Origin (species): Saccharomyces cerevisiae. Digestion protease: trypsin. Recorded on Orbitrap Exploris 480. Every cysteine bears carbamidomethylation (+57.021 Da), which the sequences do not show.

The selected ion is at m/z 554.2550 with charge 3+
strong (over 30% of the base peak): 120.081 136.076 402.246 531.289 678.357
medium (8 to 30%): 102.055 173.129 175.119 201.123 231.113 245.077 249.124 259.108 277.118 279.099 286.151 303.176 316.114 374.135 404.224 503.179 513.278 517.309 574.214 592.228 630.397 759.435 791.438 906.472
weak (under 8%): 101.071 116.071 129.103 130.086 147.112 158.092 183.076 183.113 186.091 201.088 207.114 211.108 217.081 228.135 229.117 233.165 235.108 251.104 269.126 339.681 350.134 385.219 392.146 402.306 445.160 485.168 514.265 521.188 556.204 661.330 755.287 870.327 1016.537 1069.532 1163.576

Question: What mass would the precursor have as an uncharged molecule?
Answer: 1659.743 Da. Working: subtract the proton mass 1.00728 from the m/z, then multiply by 3.

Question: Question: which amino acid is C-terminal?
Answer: The residue is arginine (R).

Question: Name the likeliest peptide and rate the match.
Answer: EFDEAYDLFEVQR 0.99

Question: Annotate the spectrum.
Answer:
  175.119 y1 +R
  303.176 y2 +Q
  402.246 y3 +V
  531.289 y4 +E
  678.357 y5 +F
  339.681 y5 2+
  791.438 y6 +L
  906.472 y7 +D
  1069.532 y8 +Y
  277.118 b2 +EF
  392.146 b3 +D
  521.188 b4 +E
  592.228 b5 +A
  755.287 b6 +Y
  158.092 y1-NH3
  286.151 y2-NH3
  385.219 y3-NH3
  513.278 y4-H2O
  514.265 y4-NH3
  661.330 y5-NH3
  259.108 b2-H2O
  374.135 b3-H2O
  503.179 b4-H2O
  574.214 b5-H2O
  102.055 a1
  249.124 a2
  183.076 int EA-H2O
  201.088 int EA
  201.123 int DL-CO
  207.114 int AY-CO
  217.081 int DE-CO
  228.135 int VQ
  229.117 int DL
  235.108 int AY
  245.077 int DE
  251.104 int YD-CO
  279.099 int YD
  316.114 int DEA
  350.134 int AYD
  101.071 imm. Q
  120.081 imm. F
  136.076 imm. Y

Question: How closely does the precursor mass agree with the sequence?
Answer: +0.9 ppm, based on a calculated m/z of 554.2545.

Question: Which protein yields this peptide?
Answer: Cytochrome c oxidase subunit 6, mitochondrial (COX6, P00427), residues 59 to 71.